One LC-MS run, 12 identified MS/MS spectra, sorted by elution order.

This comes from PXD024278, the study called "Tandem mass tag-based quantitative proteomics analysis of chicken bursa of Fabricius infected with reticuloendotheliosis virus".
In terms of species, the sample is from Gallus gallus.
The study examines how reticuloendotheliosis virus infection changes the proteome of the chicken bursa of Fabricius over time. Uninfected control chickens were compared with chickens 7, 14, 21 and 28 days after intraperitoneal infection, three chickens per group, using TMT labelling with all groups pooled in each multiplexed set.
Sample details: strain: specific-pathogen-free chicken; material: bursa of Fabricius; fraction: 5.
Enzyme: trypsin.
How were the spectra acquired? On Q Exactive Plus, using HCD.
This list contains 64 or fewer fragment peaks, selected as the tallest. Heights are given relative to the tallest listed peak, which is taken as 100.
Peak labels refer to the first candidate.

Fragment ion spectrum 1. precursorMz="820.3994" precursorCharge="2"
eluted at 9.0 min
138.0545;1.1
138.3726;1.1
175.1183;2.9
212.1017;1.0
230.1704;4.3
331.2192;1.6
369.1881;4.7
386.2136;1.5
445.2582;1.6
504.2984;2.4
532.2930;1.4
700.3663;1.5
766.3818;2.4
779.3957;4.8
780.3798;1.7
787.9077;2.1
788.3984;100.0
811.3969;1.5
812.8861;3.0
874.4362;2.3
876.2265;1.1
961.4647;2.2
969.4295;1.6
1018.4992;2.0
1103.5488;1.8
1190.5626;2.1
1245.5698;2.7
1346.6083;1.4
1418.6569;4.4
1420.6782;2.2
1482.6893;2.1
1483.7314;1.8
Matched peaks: 175.1183 y1 +R, 386.2136 y3 +PN, 700.3663 y7, 874.4362 y9 +SS, 961.4647 y10 +S, 331.2192 b1 +[TMT6plex]-T, 445.2582 b2 +N, 532.2930 b3 +S, 369.1881 y3-17, 1245.5698 y13-64, 1103.5488 b10-64, 504.2984 a3, 788.3984 precursor-64^2, 811.3969 precursor-18^2, 230.1704 tag ion
First choice: [TMT6plex]-TNSM[Oxidation]SSSGLGSPNR
Confidence: 0.90
Backbone bonds with an ion: 8 of 13; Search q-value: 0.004; Taxon: Gallus gallus; Measured neutral mass: 1638.784 Da

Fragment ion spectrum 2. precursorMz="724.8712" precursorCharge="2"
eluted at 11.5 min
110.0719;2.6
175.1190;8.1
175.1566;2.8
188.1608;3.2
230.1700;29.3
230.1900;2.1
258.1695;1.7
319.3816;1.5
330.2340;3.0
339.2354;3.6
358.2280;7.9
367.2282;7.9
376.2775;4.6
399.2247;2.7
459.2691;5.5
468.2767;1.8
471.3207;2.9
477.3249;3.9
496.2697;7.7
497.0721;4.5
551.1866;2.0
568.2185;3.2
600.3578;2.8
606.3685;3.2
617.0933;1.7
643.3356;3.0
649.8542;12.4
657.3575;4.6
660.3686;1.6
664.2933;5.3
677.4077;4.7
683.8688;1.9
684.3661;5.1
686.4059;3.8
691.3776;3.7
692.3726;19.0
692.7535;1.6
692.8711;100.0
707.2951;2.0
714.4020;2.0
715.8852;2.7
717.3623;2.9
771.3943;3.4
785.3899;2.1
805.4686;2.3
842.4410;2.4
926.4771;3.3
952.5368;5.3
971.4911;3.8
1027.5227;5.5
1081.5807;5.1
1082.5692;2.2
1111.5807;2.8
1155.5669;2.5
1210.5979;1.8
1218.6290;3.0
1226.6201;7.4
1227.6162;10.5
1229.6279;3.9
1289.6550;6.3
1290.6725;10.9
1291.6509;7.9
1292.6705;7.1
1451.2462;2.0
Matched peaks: 175.1190 y1 +R, 459.2691 y4 +ANV, 358.2280 b1 +[TMT6plex]-Q, 471.3207 b2 +L, 600.3578 b3 +E, 714.4020 b4 +N, 785.3899 y7-64, 1027.5227 y9-64, 926.4771 b6-64, 330.2340 a1, 686.4059 a4, 692.8711 precursor-64^2, 230.1700 tag ion
First choice: [TMT6plex]-QLENM[Oxidation]EANVR
Confidence: 0.90
Backbone bonds with an ion: 6 of 9; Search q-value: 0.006; Taxon: Gallus gallus; Measured neutral mass: 1447.728 Da
Likely interfering peptide: [TMT6plex]-HEFQAETK[TMT6plex]/2 at m/z 724.40, with 376.2775 y1, 477.3249 y2, 496.2697 b2, 606.3685 y3, 677.4077 y4, 805.4686 y5, 842.4410 b5, 952.5368 y6, 1081.5807 y7

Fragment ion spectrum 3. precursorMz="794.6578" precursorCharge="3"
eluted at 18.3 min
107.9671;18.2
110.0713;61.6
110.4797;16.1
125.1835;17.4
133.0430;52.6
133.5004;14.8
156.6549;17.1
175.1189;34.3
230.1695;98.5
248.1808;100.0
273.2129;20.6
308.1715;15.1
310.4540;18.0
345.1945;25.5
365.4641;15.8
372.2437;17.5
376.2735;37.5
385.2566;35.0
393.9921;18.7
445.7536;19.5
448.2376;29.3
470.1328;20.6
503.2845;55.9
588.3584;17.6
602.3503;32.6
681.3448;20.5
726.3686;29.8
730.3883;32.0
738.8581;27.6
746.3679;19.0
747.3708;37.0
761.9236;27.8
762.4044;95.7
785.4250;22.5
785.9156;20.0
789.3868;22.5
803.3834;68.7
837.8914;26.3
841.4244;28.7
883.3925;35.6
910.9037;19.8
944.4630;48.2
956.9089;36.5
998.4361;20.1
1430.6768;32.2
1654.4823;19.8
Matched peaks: 470.1328 y4, 372.2437 b2 +[TMT6plex]-AA, 503.2845 b3 +M, 602.3503 b4 +V, 681.3448 b10^2, 738.8581 b11^2 +D, 803.3834 b12^2 +E, 883.3925 b13^2 +C[Carbamidomethyl], 956.9089 b14^2 +M[Oxidation], 273.2129 a1, 133.0430 imm. C(cam), 230.1695 tag ion
First choice: [TMT6plex]-AAMVC[Carbamidomethyl]SLENRDEC[Carbamidomethyl]M[Oxidation]M[Oxidation]C[Carbamidomethyl]GS
Confidence: 0.90
Backbone bonds with an ion: 8 of 17; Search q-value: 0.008; Measured neutral mass: 2380.952 Da

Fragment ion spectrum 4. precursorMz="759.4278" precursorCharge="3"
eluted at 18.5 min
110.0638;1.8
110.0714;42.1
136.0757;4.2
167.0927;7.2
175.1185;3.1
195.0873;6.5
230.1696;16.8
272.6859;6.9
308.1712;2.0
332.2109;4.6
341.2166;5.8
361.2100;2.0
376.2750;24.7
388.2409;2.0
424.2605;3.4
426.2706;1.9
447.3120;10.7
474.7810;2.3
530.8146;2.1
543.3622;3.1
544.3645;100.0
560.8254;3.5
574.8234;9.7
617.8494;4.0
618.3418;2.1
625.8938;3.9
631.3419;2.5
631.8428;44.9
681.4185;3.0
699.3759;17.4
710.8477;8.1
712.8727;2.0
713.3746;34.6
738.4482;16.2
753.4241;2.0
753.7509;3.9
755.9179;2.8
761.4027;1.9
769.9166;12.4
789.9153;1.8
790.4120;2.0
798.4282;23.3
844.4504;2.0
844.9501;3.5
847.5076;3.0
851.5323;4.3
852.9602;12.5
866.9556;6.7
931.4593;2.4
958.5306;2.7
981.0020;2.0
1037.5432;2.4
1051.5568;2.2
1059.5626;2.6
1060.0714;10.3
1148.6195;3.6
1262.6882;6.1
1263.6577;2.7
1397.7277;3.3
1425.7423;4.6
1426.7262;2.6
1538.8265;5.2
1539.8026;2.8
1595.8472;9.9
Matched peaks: 376.2750 y1 +K[TMT6plex], 447.3120 y2 +A, 544.3645 y3 +P, 272.6859 y3^2, 681.4185 y4 +H, 341.2166 y4^2, 738.4482 y5 +G, 851.5323 y6 +L, 426.2706 y6^2, 958.5306 y13^2, 361.2100 b1 +[TMT6plex]-M, 847.5076 b3 +K[TMT6plex]E, 424.2605 b3^2, 474.7810 b4^2 +T, 574.8234 b6^2 +AE, 1262.6882 b7 +N, 631.8428 b7^2, 1425.7423 b8 +Y, 713.3746 b8^2, 1538.8265 b9 +L, 769.9166 b9^2, 1595.8472 b10 +G, 798.4282 b10^2, 866.9556 b11^2 +H, 761.4027 b9-17^2, 789.9153 b10-17^2, 753.4241 precursor-18^3, 753.7509 precursor-17^3, 167.0927 GH-28 internal, 195.0873 GH internal, 308.1712 LGH internal, 110.0714 imm. H, 136.0757 imm. Y, 230.1696 tag ion, 790.4120 b10-17^2 M+1
First choice: [TMT6plex]-MK[TMT6plex]ETAENYLGHPAK[TMT6plex]
Confidence: 0.99
Backbone bonds with an ion: 11 of 13; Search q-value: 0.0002; Taxon: Gallus gallus; Measured neutral mass: 2275.262 Da

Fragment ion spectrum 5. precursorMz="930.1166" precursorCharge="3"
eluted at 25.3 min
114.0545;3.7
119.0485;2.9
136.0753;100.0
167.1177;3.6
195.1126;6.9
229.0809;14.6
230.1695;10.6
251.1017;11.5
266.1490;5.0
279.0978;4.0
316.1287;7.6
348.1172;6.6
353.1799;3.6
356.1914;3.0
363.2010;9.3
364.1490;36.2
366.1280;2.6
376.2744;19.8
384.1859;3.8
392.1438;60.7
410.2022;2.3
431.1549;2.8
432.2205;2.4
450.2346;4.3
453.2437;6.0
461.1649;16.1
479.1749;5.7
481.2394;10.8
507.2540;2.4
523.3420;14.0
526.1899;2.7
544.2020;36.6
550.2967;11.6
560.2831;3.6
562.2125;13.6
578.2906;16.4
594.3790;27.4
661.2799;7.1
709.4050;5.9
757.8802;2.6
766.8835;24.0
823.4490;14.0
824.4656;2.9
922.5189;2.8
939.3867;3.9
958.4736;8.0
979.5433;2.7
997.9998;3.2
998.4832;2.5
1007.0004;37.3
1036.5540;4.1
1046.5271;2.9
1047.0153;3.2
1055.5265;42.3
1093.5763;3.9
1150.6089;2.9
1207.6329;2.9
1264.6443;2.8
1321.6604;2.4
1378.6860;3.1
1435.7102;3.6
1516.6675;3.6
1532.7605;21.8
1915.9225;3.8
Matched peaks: 376.2744 y1 +K[TMT6plex], 523.3420 y2 +F, 594.3790 y3 +A, 709.4050 y4 +D, 823.4490 y5 +N, 922.5189 y6 +V, 979.5433 y7 +G, 1036.5540 y8 +G, 1093.5763 y9 +G, 1150.6089 y10 +G, 1207.6329 y11 +G, 1264.6443 y12 +G, 1321.6604 y13 +G, 1378.6860 y14 +G, 1435.7102 y15 +G, 1532.7605 y16 +P, 766.8835 y16^2, 1915.9225 y21, 958.4736 y21^2, 1007.0004 y22^2 +P, 1055.5265 y23^2 +P, 114.0545 b1 +[Acetyl]-A, 229.0809 b2 +D, 392.1438 b3 +Y, 479.1749 b4 +S, 453.2437 y6-17^2, 757.8802 y16-18^2, 997.9998 y22-18^2, 998.4832 y22-17^2, 1046.5271 y23-18^2, 1047.0153 y23-17^2, 461.1649 b4-18, 562.2125 b5-18, 661.2799 b6-18, 364.1490 a3, 167.1177 PP-28 internal, 195.1126 PP internal, 251.1017 YS internal, 266.1490 PPA internal, 279.0978 DY internal, 348.1172 DYS-18 internal, 353.1799 PPAS internal, 363.2010 PPPA internal, 366.1280 DYS internal, 384.1859 PASGA internal, 410.2022 PPASG internal, 450.2346 PPPAS internal, 481.2394 PPASGA internal, 507.2540 PPPASG internal, 136.0753 imm. Y, 230.1695 tag ion
First choice: [Acetyl]-ADYSTVPPPASGAPGGGGGGGGGVNDAFK[TMT6plex]
Confidence: 0.99
Backbone bonds with an ion: 23 of 28; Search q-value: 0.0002; Measured neutral mass: 2787.328 Da

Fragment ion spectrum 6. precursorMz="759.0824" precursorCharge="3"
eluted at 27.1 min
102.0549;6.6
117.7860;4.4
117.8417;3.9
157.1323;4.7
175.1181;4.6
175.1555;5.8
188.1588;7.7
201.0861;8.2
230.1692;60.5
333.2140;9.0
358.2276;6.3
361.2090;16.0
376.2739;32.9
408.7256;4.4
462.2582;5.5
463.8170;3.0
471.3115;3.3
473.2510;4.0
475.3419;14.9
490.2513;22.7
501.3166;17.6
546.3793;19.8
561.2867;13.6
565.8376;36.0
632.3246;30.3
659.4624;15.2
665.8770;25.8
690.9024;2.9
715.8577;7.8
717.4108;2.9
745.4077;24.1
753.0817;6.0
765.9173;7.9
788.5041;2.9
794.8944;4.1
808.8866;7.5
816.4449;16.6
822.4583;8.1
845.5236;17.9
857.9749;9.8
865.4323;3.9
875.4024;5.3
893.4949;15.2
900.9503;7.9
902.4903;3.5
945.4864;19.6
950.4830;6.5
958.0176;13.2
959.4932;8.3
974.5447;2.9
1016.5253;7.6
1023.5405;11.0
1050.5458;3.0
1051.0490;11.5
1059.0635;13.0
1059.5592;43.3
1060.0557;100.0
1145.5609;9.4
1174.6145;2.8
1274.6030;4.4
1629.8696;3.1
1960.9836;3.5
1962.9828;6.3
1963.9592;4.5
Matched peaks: 376.2739 y1 +K[TMT6plex], 475.3419 y2 +V, 546.3793 y3 +A, 659.4624 y4 +L, 788.5041 y5 +E, 845.5236 y6 +G, 501.3166 y7^2 +R, 565.8376 y8^2 +E, 665.8770 y10^2 +AE, 765.9173 y12^2 +AE, 822.4583 y13^2 +I, 857.9749 y14^2 +A, 893.4949 y15^2 +A, 958.0176 y16^2 +E, 361.2090 b1 +[TMT6plex]-M, 490.2513 b2 +E, 561.2867 b3 +A, 632.3246 b4 +A, 745.4077 b5 +I, 816.4449 b6 +A, 945.4864 b7 +E, 1016.5253 b8 +A, 1145.5609 b9 +E, 1274.6030 b10 +E, 715.8577 b11^2 +R, 808.8866 b13^2 +GE, 865.4323 b14^2 +L, 900.9503 b15^2 +A, 950.4830 b16^2 +V, 333.2140 a1, 462.2582 a2, 717.4108 a5, 753.0817 precursor-18^3, 201.0861 EA internal, 102.0549 imm. E, 230.1692 tag ion
First choice: [TMT6plex]-MEAAIAEAEERGELAVK[TMT6plex]
Confidence: 0.99
Backbone bonds with an ion: 16 of 16; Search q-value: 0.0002; Measured neutral mass: 2274.225 Da

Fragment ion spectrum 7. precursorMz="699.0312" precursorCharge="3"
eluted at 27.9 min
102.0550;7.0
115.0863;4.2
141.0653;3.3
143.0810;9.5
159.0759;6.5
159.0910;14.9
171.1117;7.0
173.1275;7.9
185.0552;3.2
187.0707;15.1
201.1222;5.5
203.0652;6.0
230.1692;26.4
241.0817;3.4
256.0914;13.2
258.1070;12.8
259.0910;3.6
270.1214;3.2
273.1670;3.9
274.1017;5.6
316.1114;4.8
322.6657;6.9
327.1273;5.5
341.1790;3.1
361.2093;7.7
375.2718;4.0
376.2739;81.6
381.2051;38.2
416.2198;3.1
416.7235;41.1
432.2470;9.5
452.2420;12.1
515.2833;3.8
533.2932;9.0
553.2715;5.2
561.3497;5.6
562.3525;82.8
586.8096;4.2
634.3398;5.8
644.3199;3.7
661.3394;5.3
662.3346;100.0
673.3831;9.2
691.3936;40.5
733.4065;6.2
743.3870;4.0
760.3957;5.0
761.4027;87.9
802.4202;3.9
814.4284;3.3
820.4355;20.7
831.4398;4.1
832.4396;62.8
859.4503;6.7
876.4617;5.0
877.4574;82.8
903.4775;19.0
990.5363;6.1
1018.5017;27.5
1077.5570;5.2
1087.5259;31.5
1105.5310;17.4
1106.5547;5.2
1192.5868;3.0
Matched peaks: 376.2739 y1 +K[TMT6plex], 562.3525 y2 +W, 691.3936 y3 +E, 820.4355 y4 +E, 877.4574 y5 +G, 990.5363 y6 +L, 361.2093 b1 +[TMT6plex]-M, 432.2470 b2 +A, 533.2932 b3 +T, 662.3346 b4 +E, 761.4027 b5 +V, 832.4396 b6 +A, 903.4775 b7 +A, 1018.5017 b8 +D, 1105.5310 b9 +S, 273.1670 y2-17^2, 673.3831 y3-18, 802.4202 y4-18, 859.4503 y5-18, 515.2833 b3-18, 644.3199 b4-18, 743.3870 b5-18, 814.4284 b6-18, 1087.5259 b9-18, 634.3398 a4, 733.4065 a5, 115.0863 AA-28 internal, 143.0810 AA internal, 159.0759 AD-28 internal, 171.1117 VA internal, 173.1275 SL-28 internal, 185.0552 DS-18 internal, 187.0707 AD internal, 201.1222 SL internal, 203.0652 DS internal, 241.0817 EE-18 internal, 256.0914 ADS-18 internal, 258.1070 AAD internal, 259.0910 EE internal, 274.1017 ADS internal, 316.1114 GEE internal, 102.0550 imm. E, 159.0910 imm. W, 230.1692 tag ion
First choice: [TMT6plex]-MATEVAADSLGEEWK[TMT6plex]
Confidence: 0.99
Backbone bonds with an ion: 14 of 14; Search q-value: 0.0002; Measured neutral mass: 2094.072 Da

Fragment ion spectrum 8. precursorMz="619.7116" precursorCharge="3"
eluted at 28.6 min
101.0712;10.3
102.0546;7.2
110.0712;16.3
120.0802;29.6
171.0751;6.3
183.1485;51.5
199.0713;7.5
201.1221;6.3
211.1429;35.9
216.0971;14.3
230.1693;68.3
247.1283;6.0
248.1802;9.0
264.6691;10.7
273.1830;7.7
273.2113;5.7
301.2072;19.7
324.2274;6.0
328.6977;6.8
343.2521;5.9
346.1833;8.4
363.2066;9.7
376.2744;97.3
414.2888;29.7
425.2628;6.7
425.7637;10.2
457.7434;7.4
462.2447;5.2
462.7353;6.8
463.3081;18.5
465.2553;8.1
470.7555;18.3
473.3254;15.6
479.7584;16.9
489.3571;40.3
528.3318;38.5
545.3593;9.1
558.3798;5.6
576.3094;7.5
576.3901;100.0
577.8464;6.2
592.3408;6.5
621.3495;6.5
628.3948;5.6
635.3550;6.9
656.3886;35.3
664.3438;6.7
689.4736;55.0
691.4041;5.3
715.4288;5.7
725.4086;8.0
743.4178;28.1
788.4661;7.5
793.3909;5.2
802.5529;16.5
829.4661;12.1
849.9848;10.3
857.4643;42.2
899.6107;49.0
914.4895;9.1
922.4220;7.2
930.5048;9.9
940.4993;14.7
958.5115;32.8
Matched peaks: 376.2744 y1 +K[TMT6plex], 489.3571 y2 +L, 576.3901 y3 +S, 689.4736 y4 +L, 802.5529 y5 +L, 899.6107 y6 +P, 301.2072 b1 +[TMT6plex]-A, 414.2888 b2 +L, 528.3318 b3 +N, 656.3886 b4 +Q, 743.4178 b5 +S, 857.4643 b6 +N, 958.5115 b7 +T, 558.3798 y3-18, 725.4086 b5-18, 940.4993 b7-18, 273.2113 a1, 628.3948 a4, 715.4288 a5, 829.4661 a6, 183.1485 PL-28 internal, 201.1221 LS internal, 211.1429 PL internal, 216.0971 QS internal, 324.2274 PLL internal, 101.0712 imm. Q, 230.1693 tag ion
First choice: [TMT6plex]-ALNQSNTPLLSLK[TMT6plex]
Confidence: 0.99
Backbone bonds with an ion: 12 of 12; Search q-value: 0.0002; Taxon: Gallus gallus; Measured neutral mass: 1856.113 Da

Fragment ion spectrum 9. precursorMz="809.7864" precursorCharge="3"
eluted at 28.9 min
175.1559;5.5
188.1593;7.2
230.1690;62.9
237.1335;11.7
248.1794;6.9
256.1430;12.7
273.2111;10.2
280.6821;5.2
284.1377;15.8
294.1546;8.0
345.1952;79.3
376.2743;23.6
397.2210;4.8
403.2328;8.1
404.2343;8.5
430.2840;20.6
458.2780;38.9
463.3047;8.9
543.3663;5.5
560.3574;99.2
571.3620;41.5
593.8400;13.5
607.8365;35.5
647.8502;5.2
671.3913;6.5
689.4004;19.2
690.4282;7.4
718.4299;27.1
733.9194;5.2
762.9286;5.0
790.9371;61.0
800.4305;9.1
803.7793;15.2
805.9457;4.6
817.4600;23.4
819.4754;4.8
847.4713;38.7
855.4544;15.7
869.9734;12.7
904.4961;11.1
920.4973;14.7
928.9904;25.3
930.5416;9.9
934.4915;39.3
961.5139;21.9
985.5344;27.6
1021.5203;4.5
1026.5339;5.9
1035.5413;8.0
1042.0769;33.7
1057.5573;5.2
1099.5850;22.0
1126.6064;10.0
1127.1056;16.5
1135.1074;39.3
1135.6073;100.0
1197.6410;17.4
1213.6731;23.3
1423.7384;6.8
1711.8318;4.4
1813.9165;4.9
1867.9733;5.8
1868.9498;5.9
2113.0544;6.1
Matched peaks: 376.2743 y1 +K[TMT6plex], 463.3047 y2 +S, 560.3574 y3 +P, 280.6821 y3^2, 689.4004 y4 +E, 817.4600 y5 +Q, 930.5416 y6 +I, 1213.6731 y8 +PW, 733.9194 y10^2 +PR, 790.9371 y12^2 +GG, 855.4544 y13^2 +E, 928.9904 y14^2 +F, 985.5344 y15^2 +L, 1042.0769 y16^2 +I, 345.1952 b1 +[TMT6plex]-D, 458.2780 b2 +I, 571.3620 b3 +L, 718.4299 b4 +F, 847.4713 b5 +E, 904.4961 b6 +G, 961.5139 b7 +G, 607.8365 b9^2 +PR, 805.9457 b12^2 +PWI, 869.9734 b13^2 +Q, 1867.9733 b14 +E, 934.4915 b14^2, 1026.5339 b16^2 +PS, 671.3913 y4-18, 800.4305 y5-17, 1099.5850 y7-17, 1197.6410 b9-17, 647.8502 b10-17^2, 430.2840 a2, 543.3663 a3, 819.4754 a5, 803.7793 precursor-18^3, 256.1430 PW-28 internal, 284.1377 PW internal, 397.2210 PWI internal, 230.1690 tag ion
First choice: [TMT6plex]-DILFEGGPRPWIQEPSK[TMT6plex]
Confidence: 0.99
Backbone bonds with an ion: 14 of 16; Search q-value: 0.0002; Taxon: Gallus gallus; Measured neutral mass: 2426.337 Da

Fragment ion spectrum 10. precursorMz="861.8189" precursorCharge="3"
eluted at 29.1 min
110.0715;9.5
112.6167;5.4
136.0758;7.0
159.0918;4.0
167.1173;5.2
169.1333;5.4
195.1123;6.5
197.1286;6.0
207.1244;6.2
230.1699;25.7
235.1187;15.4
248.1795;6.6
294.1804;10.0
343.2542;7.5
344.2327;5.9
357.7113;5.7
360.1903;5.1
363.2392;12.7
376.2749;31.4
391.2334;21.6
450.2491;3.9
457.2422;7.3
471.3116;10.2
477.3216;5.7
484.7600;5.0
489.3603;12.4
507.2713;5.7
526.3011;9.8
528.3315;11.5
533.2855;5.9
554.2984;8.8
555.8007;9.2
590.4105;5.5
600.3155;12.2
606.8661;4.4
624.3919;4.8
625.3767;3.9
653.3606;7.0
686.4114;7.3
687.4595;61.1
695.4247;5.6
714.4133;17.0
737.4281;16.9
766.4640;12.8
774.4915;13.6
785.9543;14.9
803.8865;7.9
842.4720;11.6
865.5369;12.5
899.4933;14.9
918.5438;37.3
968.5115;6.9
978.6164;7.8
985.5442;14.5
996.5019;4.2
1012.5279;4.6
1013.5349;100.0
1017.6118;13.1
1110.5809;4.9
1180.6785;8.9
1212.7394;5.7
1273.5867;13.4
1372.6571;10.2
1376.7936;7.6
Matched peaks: 376.2749 y1 +K[TMT6plex], 489.3603 y2 +L, 590.4105 y3 +T, 687.4595 y4 +P, 344.2327 y4^2, 774.4915 y5 +S, 918.5438 y7 +GS, 1017.6118 y8 +V, 1180.6785 y9 +Y, 1376.7936 y11 +PV, 737.4281 y12^2 +P, 785.9543 y13^2 +P, 343.2542 b1 +[TMT6plex]-L, 471.3116 b2 +Q, 528.3315 b3 +G, 714.4133 b4 +W, 842.4720 b5 +Q, 899.4933 b6 +G, 1013.5349 b7 +N, 1110.5809 b8 +P, 996.5019 b7-17, 985.5442 a7, 167.1173 PP-28 internal, 169.1333 PV-28 internal, 195.1123 PP internal, 197.1286 PV internal, 294.1804 PPV internal, 360.1903 PVY internal, 391.2334 PPPV internal, 457.2422 PPVY internal, 554.2984 PPPVY internal, 653.3606 PPPVYV internal, 136.0758 imm. Y, 159.0918 imm. W, 230.1699 tag ion
First choice: [TMT6plex]-LQGWQGNPPPVYVGSSPTLK[TMT6plex]
Confidence: 0.99
Backbone bonds with an ion: 17 of 19; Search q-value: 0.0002; Taxon: Gallus gallus; Measured neutral mass: 2582.435 Da

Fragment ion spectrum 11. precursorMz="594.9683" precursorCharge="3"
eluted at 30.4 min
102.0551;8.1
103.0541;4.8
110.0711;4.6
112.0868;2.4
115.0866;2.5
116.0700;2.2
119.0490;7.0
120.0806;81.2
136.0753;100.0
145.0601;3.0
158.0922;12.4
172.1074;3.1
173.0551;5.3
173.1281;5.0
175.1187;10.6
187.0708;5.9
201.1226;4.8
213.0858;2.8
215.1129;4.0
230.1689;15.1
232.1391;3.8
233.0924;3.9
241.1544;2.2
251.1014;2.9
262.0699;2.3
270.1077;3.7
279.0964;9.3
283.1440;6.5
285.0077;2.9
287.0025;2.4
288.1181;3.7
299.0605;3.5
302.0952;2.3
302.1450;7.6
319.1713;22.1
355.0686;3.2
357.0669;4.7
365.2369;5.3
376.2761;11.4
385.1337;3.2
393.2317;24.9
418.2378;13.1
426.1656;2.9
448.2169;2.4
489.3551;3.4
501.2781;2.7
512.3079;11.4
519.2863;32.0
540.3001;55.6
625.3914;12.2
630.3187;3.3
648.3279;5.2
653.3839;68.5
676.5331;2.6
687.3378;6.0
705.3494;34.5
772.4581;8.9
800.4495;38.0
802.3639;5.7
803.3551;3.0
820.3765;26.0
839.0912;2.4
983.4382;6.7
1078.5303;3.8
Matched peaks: 175.1187 y1 +R, 232.1391 y2 +G, 319.1713 y3 +S, 418.2378 y4 +V, 519.2863 y5 +T, 648.3279 y6 +E, 705.3494 y7 +G, 820.3765 y8 +D, 983.4382 y9 +Y, 393.2317 b1 +[TMT6plex]-Y, 540.3001 b2 +F, 653.3839 b3 +L, 800.4495 b4 +F, 1078.5303 b6 +YD, 158.0922 y1-17, 215.1129 y2-17, 302.1450 y3-17, 501.2781 y5-18, 630.3187 y6-18, 687.3378 y7-18, 802.3639 y8-18, 803.3551 y8-17, 365.2369 a1, 512.3079 a2, 625.3914 a3, 772.4581 a4, 145.0601 SG internal, 173.0551 DG internal, 173.1281 TV-28 internal, 187.0708 GE internal, 201.1226 TV internal, 251.1014 YD-28 internal, 270.1077 GET-18 internal, 279.0964 YD internal, 288.1181 GET internal, 302.0952 DGE internal, 426.1656 FYD internal, 102.0551 imm. E, 112.0868 imm. R-17, 120.0806 imm. F, 136.0753 imm. Y, 230.1689 tag ion
First choice: [TMT6plex]-YFLFYDGETVSGR
Confidence: 0.99
Backbone bonds with an ion: 12 of 12; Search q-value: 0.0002; Taxon: Gallus gallus; Measured neutral mass: 1781.883 Da

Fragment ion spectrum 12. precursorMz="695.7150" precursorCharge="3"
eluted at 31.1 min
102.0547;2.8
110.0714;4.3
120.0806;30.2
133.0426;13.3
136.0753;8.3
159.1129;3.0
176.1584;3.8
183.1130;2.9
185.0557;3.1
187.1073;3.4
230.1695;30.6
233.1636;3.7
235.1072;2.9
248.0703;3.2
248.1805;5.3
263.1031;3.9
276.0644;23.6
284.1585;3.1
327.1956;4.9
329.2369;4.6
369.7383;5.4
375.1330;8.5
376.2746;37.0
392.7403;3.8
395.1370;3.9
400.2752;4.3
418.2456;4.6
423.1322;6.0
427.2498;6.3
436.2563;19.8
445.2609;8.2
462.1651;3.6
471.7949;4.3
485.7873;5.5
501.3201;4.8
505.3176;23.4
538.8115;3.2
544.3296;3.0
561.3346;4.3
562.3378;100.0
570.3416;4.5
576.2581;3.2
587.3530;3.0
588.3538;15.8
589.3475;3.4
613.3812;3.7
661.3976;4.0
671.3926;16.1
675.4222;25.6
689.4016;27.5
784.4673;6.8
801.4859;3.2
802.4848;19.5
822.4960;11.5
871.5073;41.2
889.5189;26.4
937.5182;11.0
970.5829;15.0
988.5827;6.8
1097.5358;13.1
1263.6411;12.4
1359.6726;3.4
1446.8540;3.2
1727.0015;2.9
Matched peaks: 376.2746 y1 +K[TMT6plex], 505.3176 y2 +E, 562.3378 y3 +G, 675.4222 y4 +L, 822.4960 y5 +F, 937.5182 y6 +D, 1097.5358 y7 +C[Carbamidomethyl], 329.2369 b1 +[TMT6plex]-V, 400.2752 b2 +A, 501.3201 b3 +T, 588.3538 b4 +S, 689.4016 b5 +T, 802.4848 b6 +L, 889.5189 b7 +S, 988.5827 b8 +V, 1263.6411 b10 +C[Carbamidomethyl]D, 544.3296 y3-18, 570.3416 b4-18, 671.3926 b5-18, 784.4673 b6-18, 871.5073 b7-18, 970.5829 b8-18, 159.1129 SV-28 internal, 187.1073 SV internal, 235.1072 DF-28 internal, 248.0703 C[Carbamidomethyl]D-28 internal, 263.1031 DF internal, 276.0644 C[Carbamidomethyl]D internal, 375.1330 VC[Carbamidomethyl]D internal, 423.1322 C[Carbamidomethyl]DF internal, 462.1651 SVC[Carbamidomethyl]D internal, 102.0547 imm. E, 120.0806 imm. F, 133.0426 imm. C(cam), 230.1695 tag ion
First choice: [TMT6plex]-VATSTLSVC[Carbamidomethyl]DFLGEK[TMT6plex]
Confidence: 0.99
Backbone bonds with an ion: 14 of 14; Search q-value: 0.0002; Measured neutral mass: 2084.123 Da